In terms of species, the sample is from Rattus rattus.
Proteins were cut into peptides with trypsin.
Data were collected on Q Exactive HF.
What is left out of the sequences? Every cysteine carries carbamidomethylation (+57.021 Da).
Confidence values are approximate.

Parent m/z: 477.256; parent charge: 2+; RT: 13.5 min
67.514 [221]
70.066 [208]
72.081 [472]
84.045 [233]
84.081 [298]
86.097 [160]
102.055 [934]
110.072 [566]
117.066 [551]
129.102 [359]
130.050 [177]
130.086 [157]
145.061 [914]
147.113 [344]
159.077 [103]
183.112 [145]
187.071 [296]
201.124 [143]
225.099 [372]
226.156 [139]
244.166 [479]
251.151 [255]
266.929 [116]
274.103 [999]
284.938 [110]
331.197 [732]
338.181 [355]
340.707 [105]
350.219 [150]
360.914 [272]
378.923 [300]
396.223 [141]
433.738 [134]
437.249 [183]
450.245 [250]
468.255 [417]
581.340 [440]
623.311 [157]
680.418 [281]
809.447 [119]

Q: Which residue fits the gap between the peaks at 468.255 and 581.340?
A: That is a gap of 113.085, so it matches leucine or isoleucine (L/I) (residue mass 113.084).

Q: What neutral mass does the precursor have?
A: The expression (m/z − 1.00728) × 2 evaluates to 952.497 Da.

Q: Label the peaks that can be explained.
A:
| m/z | ion |
|---|---|
| 147.11 | y1 +K |
| 244.17 | y2 +P |
| 331.20 | y3 +S |
| 468.26 | y4 +H |
| 581.34 | y5 +L |
| 340.71 | y6 2+ +V |
| 809.45 | y7 +E |
| 433.74 | y8 2+ +G |
| 145.06 | b2 +SG |
| 274.10 | b3 +E |
| 623.31 | b6 +VLH |
| 129.10 | y1-H2O |
| 130.09 | y1-NH3 |
| 226.16 | y2-H2O |
| 450.25 | y4-H2O |
| 396.22 | y7-H2O 2+ |
| 117.07 | a2 |
| 159.08 | int(GE-CO) |
| 187.07 | int(GE) |
| 225.10 | int(HS) |
| 251.15 | int(LH) |
| 338.18 | int(LHS) |
| 350.22 | int(VLH) |
| 437.25 | int(VLHS) |
| 70.07 | imm. P |
| 72.08 | imm. V |
| 84.05 | imm. E-H2O |
| 84.08 | imm. K-NH3 |
| 86.10 | imm. L/I |
| 102.06 | imm. E |
| 110.07 | imm. H |

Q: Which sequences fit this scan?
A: SGEVLHSPK, 99%

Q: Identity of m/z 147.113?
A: The peak at m/z 147.113 comes from y1, that is, the last residue (K), charge 1+.

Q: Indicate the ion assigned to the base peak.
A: Assignment for m/z 274.103: b3, i.e. the first 3 residues (SGE), charge 1+.